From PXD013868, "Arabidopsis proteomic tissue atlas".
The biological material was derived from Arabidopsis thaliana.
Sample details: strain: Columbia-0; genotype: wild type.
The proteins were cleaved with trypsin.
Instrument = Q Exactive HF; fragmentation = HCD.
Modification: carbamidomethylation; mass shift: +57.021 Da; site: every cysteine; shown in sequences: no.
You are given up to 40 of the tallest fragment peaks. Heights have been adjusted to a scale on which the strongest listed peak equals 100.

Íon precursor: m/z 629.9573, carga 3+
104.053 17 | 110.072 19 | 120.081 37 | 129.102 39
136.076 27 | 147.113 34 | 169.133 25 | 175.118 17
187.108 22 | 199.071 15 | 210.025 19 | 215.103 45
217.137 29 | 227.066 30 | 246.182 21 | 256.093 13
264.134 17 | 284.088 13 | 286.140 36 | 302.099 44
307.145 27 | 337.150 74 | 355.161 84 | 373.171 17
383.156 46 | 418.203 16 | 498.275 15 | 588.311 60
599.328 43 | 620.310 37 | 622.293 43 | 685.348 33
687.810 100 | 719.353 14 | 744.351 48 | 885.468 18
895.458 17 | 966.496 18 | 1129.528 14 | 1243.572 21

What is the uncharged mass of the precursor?
The value is 1886.850 Da, the product of (m/z − 1.00728) and 3.

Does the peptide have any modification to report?
No.

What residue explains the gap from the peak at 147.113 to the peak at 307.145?
The gap amounts to 160.032; the matching residue is cysteine (C) with carbamidomethylation at residue mass 160.031.

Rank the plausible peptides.
EDGVIMNDETVHQLCK (confident)

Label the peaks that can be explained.
104.053 (immonium M); 110.072 (immonium H); 129.102 (y1-18); 147.113 (y1); 227.066 (b2-18); 284.088 (b3-18); 302.099 (b3); 307.145 (y2); 383.156 (b4-18); 622.293 (y10^2+); 685.348 (y5); 687.810 (y11^2+); 744.351 (y12^2+); 885.468 (y7); 1129.528 (y9); 1243.572 (y10)

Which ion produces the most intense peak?
m/z 687.810: y11^2+, the last 11 residues (MNDETVHQLCK), charge 2+.

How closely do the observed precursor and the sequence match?
The error is -0.1 ppm relative to the theoretical m/z of 629.9574.